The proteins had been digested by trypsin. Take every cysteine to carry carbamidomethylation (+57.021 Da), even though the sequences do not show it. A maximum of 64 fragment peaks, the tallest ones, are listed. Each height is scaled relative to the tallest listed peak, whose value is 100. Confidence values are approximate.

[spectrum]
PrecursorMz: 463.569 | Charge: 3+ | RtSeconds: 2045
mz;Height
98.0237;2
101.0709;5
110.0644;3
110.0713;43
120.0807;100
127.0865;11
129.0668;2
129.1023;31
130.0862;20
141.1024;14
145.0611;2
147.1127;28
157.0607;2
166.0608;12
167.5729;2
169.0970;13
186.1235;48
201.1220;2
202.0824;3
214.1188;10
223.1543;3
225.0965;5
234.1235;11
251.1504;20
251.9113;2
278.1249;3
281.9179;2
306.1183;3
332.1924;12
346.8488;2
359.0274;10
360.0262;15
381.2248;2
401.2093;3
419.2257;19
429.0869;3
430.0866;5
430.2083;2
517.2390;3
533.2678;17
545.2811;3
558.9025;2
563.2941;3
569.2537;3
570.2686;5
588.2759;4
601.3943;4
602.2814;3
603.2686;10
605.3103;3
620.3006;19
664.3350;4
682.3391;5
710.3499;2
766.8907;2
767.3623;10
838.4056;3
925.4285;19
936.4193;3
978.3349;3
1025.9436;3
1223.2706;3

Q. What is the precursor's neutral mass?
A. 1387.685 Da, obtained as 3 × (m/z − 1.00728).

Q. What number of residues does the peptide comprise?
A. 13 residues in total.

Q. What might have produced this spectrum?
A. NVIHSAFSNSGQK
P(correct): 99%
Alternatives: none found

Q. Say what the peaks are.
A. 101.07 -> Q immonium, 110.07 -> H immonium, 120.08 -> F immonium, 129.10 -> y1-H2O, 130.09 -> y1-NH3, 145.06 -> SG internal, 147.11 -> y1, 186.12 -> a2, 202.08 -> SN internal, 214.12 -> b2, 223.15 -> IH-CO internal, 225.10 -> HS internal, 251.15 -> IH internal, 332.19 -> y3, 419.23 -> y4, 533.27 -> y5, 603.27 -> y6-NH3, 605.31 -> b6-NH3, 620.30 -> y6, 767.36 -> y7, 838.41 -> y8, 925.43 -> y9

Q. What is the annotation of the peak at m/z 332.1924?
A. m/z 332.1924 corresponds to y3, i.e. the last 3 residues (GQK), charge 1+.

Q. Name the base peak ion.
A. Peak m/z 120.0807 -> F immonium: the immonium ion of phenylalanine.